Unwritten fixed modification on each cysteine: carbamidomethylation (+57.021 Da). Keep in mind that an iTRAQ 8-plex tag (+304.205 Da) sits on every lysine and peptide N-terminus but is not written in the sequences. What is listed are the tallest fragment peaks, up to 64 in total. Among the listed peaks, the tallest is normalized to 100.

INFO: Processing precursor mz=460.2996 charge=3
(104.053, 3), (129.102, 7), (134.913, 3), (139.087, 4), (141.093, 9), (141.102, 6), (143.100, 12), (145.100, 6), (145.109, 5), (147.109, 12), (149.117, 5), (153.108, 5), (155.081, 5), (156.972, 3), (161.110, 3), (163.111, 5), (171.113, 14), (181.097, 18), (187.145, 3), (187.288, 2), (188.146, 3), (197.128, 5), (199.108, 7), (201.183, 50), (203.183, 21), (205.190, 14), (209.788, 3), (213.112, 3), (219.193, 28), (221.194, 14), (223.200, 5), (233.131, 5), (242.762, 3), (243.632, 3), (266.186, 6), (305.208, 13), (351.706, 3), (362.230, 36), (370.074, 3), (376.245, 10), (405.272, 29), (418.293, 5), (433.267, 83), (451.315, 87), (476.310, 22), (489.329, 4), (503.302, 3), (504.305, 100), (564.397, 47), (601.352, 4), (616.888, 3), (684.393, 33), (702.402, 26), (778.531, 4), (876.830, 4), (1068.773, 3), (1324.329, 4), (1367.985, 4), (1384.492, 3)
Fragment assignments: 451.315 y1, 564.397 y2, 778.531 y4, 362.230 b1, 433.267 b2, 504.305 b3, 601.352 b4, 702.402 b5, 684.393 b5-H2O, 405.272 a2, 476.310 a3, 171.113 internal-PT-CO, 181.097 internal-PT-H2O, 199.108 internal-PT, 305.208 tag ion
Proposed sequence: GAAPTILK (almost certain, 99%)
Formula: C49[13C]14H111N15[15N]2O16
Calculated mass: 1377.8805 Da
Matched intensity: 63%
Residues whose order the peaks leave open: none

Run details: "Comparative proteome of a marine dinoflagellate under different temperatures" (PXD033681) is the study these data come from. Sample origin: Prorocentrum donghaiense. Sample details: material: cells; medium: K medium in filtered seawater (30 psu); itraq mix: 19, 22, 25 and 28 °C, two biological replicates each. The proteins had been digested by trypsin. Peptides were fragmented with HCD and the spectra were recorded on Q Exactive.